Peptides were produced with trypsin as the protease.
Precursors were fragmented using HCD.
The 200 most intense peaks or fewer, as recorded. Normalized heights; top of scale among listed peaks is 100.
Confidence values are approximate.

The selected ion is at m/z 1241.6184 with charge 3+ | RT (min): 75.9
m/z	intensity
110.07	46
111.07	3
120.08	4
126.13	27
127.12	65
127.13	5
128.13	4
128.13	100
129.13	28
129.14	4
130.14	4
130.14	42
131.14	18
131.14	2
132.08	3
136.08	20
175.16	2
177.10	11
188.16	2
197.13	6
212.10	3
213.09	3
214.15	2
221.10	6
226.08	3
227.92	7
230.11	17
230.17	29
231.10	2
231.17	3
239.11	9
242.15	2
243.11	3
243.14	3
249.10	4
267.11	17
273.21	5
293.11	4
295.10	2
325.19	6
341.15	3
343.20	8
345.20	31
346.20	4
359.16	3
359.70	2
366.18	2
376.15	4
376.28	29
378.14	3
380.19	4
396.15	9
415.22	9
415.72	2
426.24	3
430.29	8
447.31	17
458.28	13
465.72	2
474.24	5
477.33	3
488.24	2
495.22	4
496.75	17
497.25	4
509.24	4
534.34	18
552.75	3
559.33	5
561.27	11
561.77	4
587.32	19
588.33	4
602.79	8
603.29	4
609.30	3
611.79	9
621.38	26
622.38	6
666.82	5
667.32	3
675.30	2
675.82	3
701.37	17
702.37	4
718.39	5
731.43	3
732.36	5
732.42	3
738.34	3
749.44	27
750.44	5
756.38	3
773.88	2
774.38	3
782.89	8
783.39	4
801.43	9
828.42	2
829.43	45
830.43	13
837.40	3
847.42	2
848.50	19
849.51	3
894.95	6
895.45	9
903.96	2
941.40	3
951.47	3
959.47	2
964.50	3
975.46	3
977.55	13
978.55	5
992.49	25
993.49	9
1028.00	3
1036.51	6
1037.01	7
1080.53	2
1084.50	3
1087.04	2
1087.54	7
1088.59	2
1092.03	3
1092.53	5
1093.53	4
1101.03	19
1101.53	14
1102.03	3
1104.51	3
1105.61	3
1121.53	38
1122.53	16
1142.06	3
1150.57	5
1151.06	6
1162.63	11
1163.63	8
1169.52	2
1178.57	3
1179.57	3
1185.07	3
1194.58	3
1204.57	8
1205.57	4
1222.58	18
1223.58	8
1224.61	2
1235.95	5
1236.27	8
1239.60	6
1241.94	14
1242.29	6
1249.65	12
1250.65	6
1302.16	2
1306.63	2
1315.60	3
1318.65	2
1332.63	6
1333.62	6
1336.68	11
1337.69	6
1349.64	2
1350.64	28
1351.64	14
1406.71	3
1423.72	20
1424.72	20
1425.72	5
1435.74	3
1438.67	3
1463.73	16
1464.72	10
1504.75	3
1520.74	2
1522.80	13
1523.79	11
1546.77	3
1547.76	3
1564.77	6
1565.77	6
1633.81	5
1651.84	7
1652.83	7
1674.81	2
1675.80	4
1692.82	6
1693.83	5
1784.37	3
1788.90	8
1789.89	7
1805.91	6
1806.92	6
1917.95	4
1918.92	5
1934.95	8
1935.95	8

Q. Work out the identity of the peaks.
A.
ion	m/z
y1 +K(+229.16)	376.28
y2 +A	447.31
y3 +S	534.34
y4 +S	621.38
y5 +Q	749.44
y6 +V	848.50
y7 +E	977.55
y8 +Q	1105.61
y9 +G	1162.63
y10 +S	1249.65
y11 +S	1336.68
y12 +S	1423.72
y13 +V	1522.80
y14 +E	1651.84
y15 +H	1788.90
y15(2+)	894.95
y16 +E	1917.95
y16(2+)	959.47
b1 +(+229.16)-D	345.20
b2 +I	458.28
b3 +E	587.32
b4 +N	701.37
b5 +Q	829.43
b6 +Y	992.49
b7 +E	1121.53
b8 +T	1222.58
b9 +Q	1350.64
b10 +I	1463.73
b11 +T	1564.77
b12 +Q	1692.82
b13 +I	1805.91
b14 +E	1934.95
b15(2+) +H	1036.51
b16(2+) +E	1101.03
b17(2+) +V	1150.57
y5-H2O	731.43
y8-NH3	1088.59
y12-NH3	1406.71
y14-H2O	1633.81
b6-NH3	975.46
b7-NH3	1104.51
b8-H2O	1204.57
b9-H2O	1332.63
b9-NH3	1333.62
b11-H2O	1546.77
b12-H2O	1674.81
b12-NH3	1675.80
b15-NH3(2+)	1028.00
b16-H2O(2+)	1092.03
b16-NH3(2+)	1092.53
b17-NH3(2+)	1142.06
b18-H2O(2+)	1185.07
a2	430.29
a3	559.33
a5	801.43
a6	964.50
a7	1093.53
a8	1194.58
p-NH3(3+)	1235.95
internal TQ-H2O	212.10
internal ET-H2O	213.09
internal QI-CO	214.15
internal TQ	230.11
internal ET	231.10
internal EH-CO	239.11
internal QI	242.15
internal NQ	243.11
internal IE	243.14
internal EH-H2O	249.10
internal EH	267.11
internal YE	293.11
internal TQI-H2O	325.19
internal ETQ-H2O	341.15
internal TQI	343.20
internal ETQ	359.16
internal HEV	366.18
internal EHE-H2O	378.14
internal IEH	380.19
internal EHE	396.15
internal EHEV	495.22
internal IEHE	509.24
Imm-H	110.07
Imm-Y	136.08
tag ion	230.17
reporter	126.13
reporter	127.12
reporter	127.13
reporter	128.13
reporter	128.13
reporter	129.13
reporter	129.14
reporter	130.14
reporter	130.14
reporter	131.14
reporter	131.14
Imm-H iso1	111.07
tag ion iso1	231.17
b1 iso1	346.20
b3 iso1	588.33
y4 iso1	622.38
b4 iso1	702.37
y5 iso1	750.44
b5 iso1	830.43
y6 iso1	849.51
y15(2+) iso1	895.45
y7 iso1	978.55
b6 iso1	993.49
b15(2+) iso1	1037.01
b16(2+) iso1	1101.53
b16(2+) iso2	1102.03
b7 iso1	1122.53
b17(2+) iso1	1151.06
y9 iso1	1163.63
b8-H2O iso1	1205.57
b8 iso1	1223.58
y10 iso1	1250.65
y11 iso1	1337.69
b9 iso1	1351.64
y12 iso1	1424.72
y12 iso2	1425.72
b10 iso1	1464.72
y13 iso1	1523.79
b11-H2O iso1	1547.76
b11 iso1	1565.77
y14 iso1	1652.83
b12 iso1	1693.83
b13 iso1	1806.92
b14 iso1	1935.95

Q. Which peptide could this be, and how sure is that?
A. (+229.16)-DIENQYETQITQIEHEVSSSGQEVQSSAK(+229.16), 0.99

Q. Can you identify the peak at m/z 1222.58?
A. The peak at m/z 1222.58 is b8: the first 8 residues (DIENQYET), charge 1+.

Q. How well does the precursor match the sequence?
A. The expected m/z is 1241.6181, making the error +0.2 ppm.

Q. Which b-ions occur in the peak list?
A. b1, b2, b3, b4, b5, b6, b7, b8, b9, b10, b11, b12, b13, b14, b15, b16 and b17.